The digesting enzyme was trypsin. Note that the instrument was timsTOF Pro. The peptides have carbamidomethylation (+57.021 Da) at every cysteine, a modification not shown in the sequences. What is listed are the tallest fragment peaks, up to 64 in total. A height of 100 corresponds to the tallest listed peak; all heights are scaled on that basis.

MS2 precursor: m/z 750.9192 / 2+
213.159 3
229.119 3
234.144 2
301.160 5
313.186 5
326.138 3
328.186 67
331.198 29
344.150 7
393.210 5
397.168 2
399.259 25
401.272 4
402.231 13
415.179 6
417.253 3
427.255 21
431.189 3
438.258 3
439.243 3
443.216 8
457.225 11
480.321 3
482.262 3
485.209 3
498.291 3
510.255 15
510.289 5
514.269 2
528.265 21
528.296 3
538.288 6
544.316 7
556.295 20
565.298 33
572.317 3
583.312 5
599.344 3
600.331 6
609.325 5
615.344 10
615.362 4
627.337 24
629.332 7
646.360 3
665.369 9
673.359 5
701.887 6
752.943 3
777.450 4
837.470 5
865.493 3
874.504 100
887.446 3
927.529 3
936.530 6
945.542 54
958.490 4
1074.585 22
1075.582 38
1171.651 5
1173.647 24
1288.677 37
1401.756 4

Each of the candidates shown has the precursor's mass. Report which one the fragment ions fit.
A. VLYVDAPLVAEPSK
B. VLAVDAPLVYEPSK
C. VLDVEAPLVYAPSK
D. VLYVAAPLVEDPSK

Choice C, VLDVEAPLVYAPSK. Looking at matched b and y ions, we get 5 for A, 7 for B, 18 for C and 5 for D.

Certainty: confident, 99%
Fragment ions:
874.504: y8
328.186: b3
945.542: y9
1288.677: y12
565.298: y5
331.198: y3
399.259: a4
1173.647: y11
627.337: b6
1074.585: y10
427.255: b4
556.295: b5
402.231: y4
457.225: int LDVE
415.179: int DVEA
538.288: b5-H2O
936.530: b9
837.470: b8
313.186: y3-H2O
609.325: b6-H2O
1401.756: y13
777.450: y7
927.529: y9-H2O
646.360: y6-H2O
213.159: b2
229.119: int LD
234.144: y2